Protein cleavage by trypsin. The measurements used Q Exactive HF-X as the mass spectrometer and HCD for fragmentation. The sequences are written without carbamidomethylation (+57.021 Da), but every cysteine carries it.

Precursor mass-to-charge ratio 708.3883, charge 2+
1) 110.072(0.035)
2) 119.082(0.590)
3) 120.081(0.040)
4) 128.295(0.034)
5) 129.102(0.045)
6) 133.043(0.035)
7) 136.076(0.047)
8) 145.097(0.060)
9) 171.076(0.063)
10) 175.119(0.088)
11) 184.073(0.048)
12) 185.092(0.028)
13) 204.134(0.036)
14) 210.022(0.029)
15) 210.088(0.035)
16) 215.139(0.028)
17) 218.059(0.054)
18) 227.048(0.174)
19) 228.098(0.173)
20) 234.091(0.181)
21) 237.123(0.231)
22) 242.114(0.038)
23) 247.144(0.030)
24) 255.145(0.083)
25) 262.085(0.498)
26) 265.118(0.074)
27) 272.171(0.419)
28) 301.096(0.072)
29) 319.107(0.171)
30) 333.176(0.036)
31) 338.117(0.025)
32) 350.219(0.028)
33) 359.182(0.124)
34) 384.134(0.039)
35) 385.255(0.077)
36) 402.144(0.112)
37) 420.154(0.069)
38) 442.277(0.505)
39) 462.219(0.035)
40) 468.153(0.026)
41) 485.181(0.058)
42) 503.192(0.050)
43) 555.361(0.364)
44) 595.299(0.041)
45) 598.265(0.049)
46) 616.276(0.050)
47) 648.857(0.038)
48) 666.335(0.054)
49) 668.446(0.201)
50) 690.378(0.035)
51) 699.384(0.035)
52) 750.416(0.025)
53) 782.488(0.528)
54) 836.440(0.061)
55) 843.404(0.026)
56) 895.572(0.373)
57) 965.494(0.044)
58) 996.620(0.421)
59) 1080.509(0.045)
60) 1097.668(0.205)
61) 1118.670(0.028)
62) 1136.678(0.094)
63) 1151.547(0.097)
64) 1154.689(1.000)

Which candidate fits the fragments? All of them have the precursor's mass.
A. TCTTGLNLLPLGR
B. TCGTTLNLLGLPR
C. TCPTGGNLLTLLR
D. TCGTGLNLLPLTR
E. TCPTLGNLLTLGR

B

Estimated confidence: 99%
Fragment assignments:
mz,ion
133.043,Imm-C(cam)
175.119,y1
215.139,TL internal
218.059,CG internal
234.091,a2
255.145,y2-NH3
262.085,b2
272.171,y2
301.096,b3-H2O
319.107,b3
385.255,y3
402.144,b4-H2O
420.154,b4
442.277,y4
503.192,b5-H2O
555.361,y5
616.276,b6-H2O
648.857,y12-H2O(2+)
668.446,y6
699.384,prec-H2O(2+)
782.488,y7
843.404,b8-H2O
895.572,y8
996.620,y9
1097.668,y10
1136.678,y11-H2O
1154.689,y11